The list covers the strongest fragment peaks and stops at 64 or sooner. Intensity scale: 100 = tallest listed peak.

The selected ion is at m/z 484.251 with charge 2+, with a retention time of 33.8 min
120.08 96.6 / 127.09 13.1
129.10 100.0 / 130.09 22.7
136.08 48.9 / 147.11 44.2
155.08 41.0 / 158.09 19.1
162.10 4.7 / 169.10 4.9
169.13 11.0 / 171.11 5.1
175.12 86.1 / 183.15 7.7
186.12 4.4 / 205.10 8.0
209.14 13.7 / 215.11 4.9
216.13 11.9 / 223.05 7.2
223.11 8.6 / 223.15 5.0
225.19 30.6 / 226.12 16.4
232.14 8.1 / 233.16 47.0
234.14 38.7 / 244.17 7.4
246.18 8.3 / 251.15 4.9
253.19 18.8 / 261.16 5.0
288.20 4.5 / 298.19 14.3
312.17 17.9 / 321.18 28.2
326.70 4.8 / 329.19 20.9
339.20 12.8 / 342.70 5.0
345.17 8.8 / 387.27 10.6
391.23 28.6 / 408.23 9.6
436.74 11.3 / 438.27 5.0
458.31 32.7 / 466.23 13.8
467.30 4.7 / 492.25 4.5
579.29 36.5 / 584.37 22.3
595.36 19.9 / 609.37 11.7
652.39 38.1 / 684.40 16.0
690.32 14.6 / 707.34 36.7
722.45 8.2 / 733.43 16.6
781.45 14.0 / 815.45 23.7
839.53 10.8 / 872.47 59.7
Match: FLQSYPGR, probability 0.99
Molecular formula: C45H66N12O12
Monoisotopic mass: 966.4923 Da
Explained intensity: 34%
Protein: Protein CASP (Cux1, P70403)
Stretches of unproven order: F1-L2
Peaks accounted for:
120.08 → imm(F)
136.08 → imm(Y)
158.09 → y1-17
175.12 → y1
215.11 → y2-17
232.14 → y2
233.16 → a2
261.16 → b2
312.17 → y3-17
329.19 → y3
345.17 → y6-18(2+)
492.25 → y4
579.29 → y5
690.32 → y6-17
707.34 → y6

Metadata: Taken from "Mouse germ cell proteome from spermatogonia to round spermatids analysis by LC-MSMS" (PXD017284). Sample species: Mus musculus. Conditions of this sample: material: male germ cells; fraction: fraction 5. The proteins were cleaved with trypsin. Tandem mass spectra were obtained on Q Exactive HF by means of HCD fragmentation.